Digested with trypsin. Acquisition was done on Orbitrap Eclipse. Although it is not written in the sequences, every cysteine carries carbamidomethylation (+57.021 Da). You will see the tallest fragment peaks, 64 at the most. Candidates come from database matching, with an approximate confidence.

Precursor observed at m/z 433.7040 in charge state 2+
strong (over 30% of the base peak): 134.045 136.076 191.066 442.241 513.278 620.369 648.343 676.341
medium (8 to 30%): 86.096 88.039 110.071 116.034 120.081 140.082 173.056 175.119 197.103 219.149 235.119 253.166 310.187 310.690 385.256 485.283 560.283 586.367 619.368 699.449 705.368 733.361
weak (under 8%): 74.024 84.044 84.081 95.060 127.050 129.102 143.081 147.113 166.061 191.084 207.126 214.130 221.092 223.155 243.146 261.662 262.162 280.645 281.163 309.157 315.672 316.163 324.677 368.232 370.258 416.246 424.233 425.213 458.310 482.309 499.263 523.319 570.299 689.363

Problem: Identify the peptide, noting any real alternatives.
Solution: GRLDAYGD (99%)

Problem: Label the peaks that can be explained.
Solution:
134.045	y1
513.278	b5
136.076	immonium Y
648.343	a6
442.241	b4
191.066	y2
676.341	b6
733.361	b7
173.056	y2-H2O
705.368	a7
86.096	immonium L/I
88.039	immonium D
310.187	b3-NH3
116.034	y1-H2O
485.283	a5
197.103	b2-NH3
214.130	b2
425.213	b4-NH3
221.092	internal-YG
424.233	b4-H2O

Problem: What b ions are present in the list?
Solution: b2, b4, b5, b6 and b7.

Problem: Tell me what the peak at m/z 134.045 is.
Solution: m/z 134.045, ion y1, the last residue (D), charge 1+.

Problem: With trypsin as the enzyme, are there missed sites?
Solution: Cleavage was missed after R2, for a total of 1.